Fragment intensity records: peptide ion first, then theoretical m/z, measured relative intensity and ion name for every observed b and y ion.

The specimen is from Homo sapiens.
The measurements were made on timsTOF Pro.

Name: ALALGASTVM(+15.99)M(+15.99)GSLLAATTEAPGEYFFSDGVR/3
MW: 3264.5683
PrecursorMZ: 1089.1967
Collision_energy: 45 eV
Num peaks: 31
256.1656 29 b3
369.2496 15 b4
426.2711 28 b5
446.2358 44 y4
497.3082 100 b6
533.2678 37 y5
584.3402 14 b7
637.2960 43 y11^2
672.8146 21 y12^2
680.3362 25 y6
685.3879 4 b8
784.4564 16 b9
787.8597 22 y14^2
827.4046 16 y7
838.3835 17 y15^2
873.9021 32 y16^2
909.4207 20 y17^2
931.4918 10 b10
990.4680 16 y8
1094.5315 19 y21^2
1119.5105 11 y9
1176.5320 21 y10
1222.5806 15 b13
1273.5848 40 y11
1335.6647 20 b14
1344.6219 18 y12
1448.7488 4 b15
1473.6644 11 y13
1519.7859 22 b16
1590.8230 15 b17
1675.7599 14 y15

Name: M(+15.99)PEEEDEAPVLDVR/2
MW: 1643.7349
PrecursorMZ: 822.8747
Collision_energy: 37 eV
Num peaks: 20
245.0954 100 b2
274.1874 92 y2
374.1380 47 b3
389.2143 58 y3
502.2984 66 y4
503.1806 34 b4
601.3668 32 y5
632.2232 51 b5
698.4196 63 y6
747.2502 21 b6
769.4567 60 y7
876.2928 41 b7
898.4993 21 y8
947.3299 38 b8
1013.5262 59 y9
1142.5688 49 y10
1143.4510 55 b10
1256.5352 55 b11
1271.6113 35 y11
1400.6539 26 y12

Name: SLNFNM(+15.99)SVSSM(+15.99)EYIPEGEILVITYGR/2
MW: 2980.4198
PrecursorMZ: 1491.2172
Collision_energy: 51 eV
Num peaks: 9
315.1663 71 b3
395.2037 43 y3
496.2514 73 y4
609.3355 87 y5
708.4039 86 y6
821.4880 100 y7
1120.6361 51 y10
1346.7314 39 y12
1459.8156 78 y13